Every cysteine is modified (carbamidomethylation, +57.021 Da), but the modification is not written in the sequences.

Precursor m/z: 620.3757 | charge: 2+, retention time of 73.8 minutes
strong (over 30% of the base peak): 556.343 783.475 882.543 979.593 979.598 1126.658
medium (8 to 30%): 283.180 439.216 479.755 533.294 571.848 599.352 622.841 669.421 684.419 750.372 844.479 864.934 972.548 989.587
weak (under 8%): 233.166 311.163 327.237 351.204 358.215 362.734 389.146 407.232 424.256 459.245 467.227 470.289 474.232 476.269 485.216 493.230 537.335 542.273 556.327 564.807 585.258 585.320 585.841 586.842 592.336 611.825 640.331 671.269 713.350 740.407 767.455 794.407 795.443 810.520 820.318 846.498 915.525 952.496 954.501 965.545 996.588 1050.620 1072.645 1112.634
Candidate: IFPVNLPALQK
Confidence in the match: 99%
Modified residues: none
Molecular formula: C60H98N14O14
Precursor mass error: -1.5 ppm
Cleavages seen: 6 of 10
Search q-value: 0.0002
From protein: Large ribosomal subunit protein bL19 (rplS, A5FHV5)
Protein positions: 74-84
Species: Flavobacterium johnsoniae
Neutral mass: 1238.737 Da
Order taken from the database: P7-K11
Labelled peaks: 233.166 -> a2 | 358.215 -> b3 | 424.256 -> int(PVNL) | 556.343 -> y5 | 669.421 -> y6 | 684.419 -> b6 | 783.475 -> y7 | 882.543 -> y8 | 979.593 -> y9 | 1126.658 -> y10

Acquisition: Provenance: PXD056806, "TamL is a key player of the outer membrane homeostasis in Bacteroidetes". Sample species: Flavobacterium johnsoniae. The sample: medium: CYE medium. Digestion: trypsin. For these measurements the instrument was timsTOF Pro.